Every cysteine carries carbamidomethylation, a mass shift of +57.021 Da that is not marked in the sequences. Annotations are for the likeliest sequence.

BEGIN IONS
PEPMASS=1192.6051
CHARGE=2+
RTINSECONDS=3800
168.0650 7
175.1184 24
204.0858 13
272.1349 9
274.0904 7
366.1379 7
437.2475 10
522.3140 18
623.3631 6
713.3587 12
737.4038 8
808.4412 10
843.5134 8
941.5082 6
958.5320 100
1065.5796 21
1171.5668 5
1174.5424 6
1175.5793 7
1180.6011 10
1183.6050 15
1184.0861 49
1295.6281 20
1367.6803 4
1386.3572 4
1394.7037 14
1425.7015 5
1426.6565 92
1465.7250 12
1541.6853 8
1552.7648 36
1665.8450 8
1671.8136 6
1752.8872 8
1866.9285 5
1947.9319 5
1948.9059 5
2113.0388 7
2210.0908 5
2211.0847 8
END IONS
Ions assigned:
- 175.1184: y1 +R
- 437.2475: y3 +YV
- 713.3587: y5 +FQ[+0.9840]
- 1426.6565: y13
- 1541.6853: y14 +D
- 2113.0388: y19
- 272.1349: b2 +RD
- 843.5134: b7
- 958.5320: b8 +D
- 1671.8136: b16
- 1947.9319: b18 +FQ[+0.9840]
- 2210.0908: b20 +YV
- 2211.0847: y20-17
- 941.5082: b8-17
- 1183.6050: precursor-18^2+
- 1184.0861: precursor-17^2+
What it could be:
- RDVVFLIDGSQSAGPEFQ[+0.9840]YVR: 0.80

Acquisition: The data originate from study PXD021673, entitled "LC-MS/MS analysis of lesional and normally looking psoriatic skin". The specimen is from Homo sapiens. Sample details: material: healthy skin; clinical group: healthy volunteer. Proteins were proteolysed with trypsin. Fragmentation: HCD; instrument: Q Exactive.